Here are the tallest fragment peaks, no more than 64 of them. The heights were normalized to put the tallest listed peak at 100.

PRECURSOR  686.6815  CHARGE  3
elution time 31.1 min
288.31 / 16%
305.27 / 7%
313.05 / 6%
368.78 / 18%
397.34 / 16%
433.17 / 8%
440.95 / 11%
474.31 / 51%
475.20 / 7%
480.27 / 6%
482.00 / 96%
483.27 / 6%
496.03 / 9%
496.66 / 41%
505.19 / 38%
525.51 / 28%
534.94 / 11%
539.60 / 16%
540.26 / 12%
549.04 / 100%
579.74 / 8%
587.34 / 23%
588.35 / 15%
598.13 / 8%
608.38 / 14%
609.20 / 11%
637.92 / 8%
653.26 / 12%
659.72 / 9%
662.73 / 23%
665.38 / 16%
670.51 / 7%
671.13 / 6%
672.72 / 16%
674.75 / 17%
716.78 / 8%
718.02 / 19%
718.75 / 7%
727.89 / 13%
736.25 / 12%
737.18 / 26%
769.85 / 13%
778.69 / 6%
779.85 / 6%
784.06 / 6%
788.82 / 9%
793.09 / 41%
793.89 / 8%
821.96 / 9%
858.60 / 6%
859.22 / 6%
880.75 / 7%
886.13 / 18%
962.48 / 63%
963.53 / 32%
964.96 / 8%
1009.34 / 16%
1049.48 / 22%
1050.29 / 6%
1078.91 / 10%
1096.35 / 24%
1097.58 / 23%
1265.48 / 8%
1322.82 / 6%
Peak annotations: y2 +LR = 288.31; y4 +GE = 474.31; y5 +I = 587.34; y7^2 +M(ox)M = 433.17; y8 +P = 962.48; y8^2 = 482.00; y9 +S = 1049.48; y9^2 = 525.51; y11 +SE = 1265.48; b2 +(tmt)-HL = 480.27; b3 +Q = 608.38; b4^2 +Q = 368.78; b5^2 +G = 397.34; b6^2 +S = 440.95; b7 +E = 1009.34; b7^2 = 505.19; b8 +S = 1096.35; b8^2 = 549.04; b10^2 +PM(ox) = 671.13; b12^2 +MI = 793.09; b14^2 +GE = 886.13; y13-H2O^2 = 716.78; b12-H2O^2 = 784.06; b11^2 or b4 = 736.25; y4+i = 475.20; y8+i = 963.53; y9+i = 1050.29
Top candidate: (tmt)-HLQQGSESPM(ox)MIGELR
Assignment confidence: possible, 50%
Runners-up: (tmt)-HLQQGSESPMM(ox)IGELR - possible, 45%
Same sequence; the site is what is uncertain.
Precursor neutral mass: 2057.023 Da

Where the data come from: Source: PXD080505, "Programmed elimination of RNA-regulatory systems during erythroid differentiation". The study's record names Homo sapiens and Mus musculus. Sample conditions: material: sorted blood reticulocytes; method: TMT multiplexed, SPS-MS3 with FAIMS; fraction: BPRP fraction 02. Proteolysis: trypsin. Fragmentation by CID. Low-resolution MS/MS; allow 0.5 m/z on fragment masses.